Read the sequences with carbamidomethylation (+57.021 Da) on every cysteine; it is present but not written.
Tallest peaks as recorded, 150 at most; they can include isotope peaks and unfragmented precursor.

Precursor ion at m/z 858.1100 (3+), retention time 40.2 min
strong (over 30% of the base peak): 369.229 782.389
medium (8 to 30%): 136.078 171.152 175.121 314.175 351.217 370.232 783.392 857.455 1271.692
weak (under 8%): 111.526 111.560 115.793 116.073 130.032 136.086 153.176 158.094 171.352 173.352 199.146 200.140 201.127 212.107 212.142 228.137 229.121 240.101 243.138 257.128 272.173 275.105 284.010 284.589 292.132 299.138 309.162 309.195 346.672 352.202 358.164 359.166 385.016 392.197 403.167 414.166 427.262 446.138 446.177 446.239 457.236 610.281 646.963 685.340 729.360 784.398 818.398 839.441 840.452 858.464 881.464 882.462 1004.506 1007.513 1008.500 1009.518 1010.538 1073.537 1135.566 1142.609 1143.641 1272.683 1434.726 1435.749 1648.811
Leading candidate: [Acetyl]-KDLVQLKYLEYQQVPNSDPPR
Assignment confidence: 90%
Other contenders: n/a
Mods: acetylation on the N-terminus; Formula: C116H182N30O36; Theoretical neutral mass: 2571.3333 Da; Error: -9.8 ppm; Matched intensity: 66%; Cleavages seen: 7 of 20; From protein: Melanoma-associated antigen B18 (MAGEB18, Q96M61); Taxon: Homo sapiens; Neutral mass: 2571.308 Da; Order not fixed by the main ion series: K1-Q12, N16-D18
Peak assignments:
- 136.08: imm Y
- 158.09: y(1)-NH3
- 175.12: y(1)
- 200.14: int. VQ-CO
- 201.13: int. DL-CO
- 212.11: int. PN
- 228.14: int. VQ
- 229.12: int. DL
- 243.14: int. LE
- 257.13: int. QQ
- 272.17: y(2)
- 292.13: int. YQ
- 299.14: int. PNS
- 351.22: y(3)-H2O
- 352.20: y(3)-NH3
- 369.23: y(3)
- 370.23: y(3) M+1
- 414.17: int. PNSD
- 685.34: y(6)
- 782.39: y(7)
- 783.39: y(7) M+1
- 784.40: y(7) M+2
- 881.46: y(8)
- 882.46: y(8) M+1
- 1009.52: y(9)
- 1142.61: b(19)-NH3^2+

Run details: Organism: Homo sapiens. The spectra were recorded with HCD fragmentation.